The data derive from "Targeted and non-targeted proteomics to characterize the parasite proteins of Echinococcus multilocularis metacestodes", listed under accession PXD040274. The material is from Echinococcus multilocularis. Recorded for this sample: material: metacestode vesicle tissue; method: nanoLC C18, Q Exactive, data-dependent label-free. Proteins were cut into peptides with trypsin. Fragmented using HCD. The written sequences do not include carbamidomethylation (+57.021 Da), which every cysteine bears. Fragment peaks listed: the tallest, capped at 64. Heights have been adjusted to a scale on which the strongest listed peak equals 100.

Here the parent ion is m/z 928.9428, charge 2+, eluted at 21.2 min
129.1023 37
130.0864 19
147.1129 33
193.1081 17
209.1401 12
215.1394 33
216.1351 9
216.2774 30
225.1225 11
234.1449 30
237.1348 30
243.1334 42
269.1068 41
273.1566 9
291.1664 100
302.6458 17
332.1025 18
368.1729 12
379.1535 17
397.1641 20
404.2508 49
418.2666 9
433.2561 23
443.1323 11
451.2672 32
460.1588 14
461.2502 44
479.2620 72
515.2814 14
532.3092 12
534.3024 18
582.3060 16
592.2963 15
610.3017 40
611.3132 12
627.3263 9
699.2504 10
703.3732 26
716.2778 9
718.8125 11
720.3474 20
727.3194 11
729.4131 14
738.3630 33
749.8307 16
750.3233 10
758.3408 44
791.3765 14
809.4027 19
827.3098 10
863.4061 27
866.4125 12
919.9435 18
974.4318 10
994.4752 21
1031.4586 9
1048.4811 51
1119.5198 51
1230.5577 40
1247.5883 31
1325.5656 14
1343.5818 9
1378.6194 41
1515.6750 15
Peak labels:
y1-H2O 129.1023
y1-NH3 130.0864
y1 147.1129
VH-CO internal 209.1401
a2 215.1394
y2-H2O 216.1351
b2-H2O 225.1225
y2 234.1449
VH internal 237.1348
b2 243.1334
HM internal 269.1068
y3-H2O 273.1566
y3 291.1664
CGN internal 332.1025
VHM internal 368.1729
HMQ internal 397.1641
y4 404.2508
a4 451.2672
QCGN internal 460.1588
b4-H2O 461.2502
b4 479.2620
y5-NH3 515.2814
y5 532.3092
a5 582.3060
b5-H2O 592.2963
b5 610.3017
y7 703.3732
b13-NH3++ 718.8125
b6-H2O 720.3474
b13++ 727.3194
b6 738.3630
y14-NH3++ 749.8307
y14++ 758.3408
b7 809.4027
y8 863.4061
b8 866.4125
precursor-H2O++ 919.9435
y9-NH3 974.4318
b9 994.4752
y10-NH3 1031.4586
y10 1048.4811
y11 1119.5198
y12-NH3 1230.5577
y12 1247.5883
b12 1325.5656
y13 1378.6194
y14 1515.6750
Sequence: ELVHMQAGQCGNQIGSK
Certainty: near certain, 99%
Chemical formula: C75H125N25O26S2 | Mass error: +2.2 ppm | Intensity explained: 84% | Cleavages seen: 14 of 16 | Protein: Tubulin beta-3 chain (TUB-3, Q9NFZ5) | Location: 3-19 | Species: Echinococcus multilocularis | Neutral mass: 1855.871 Da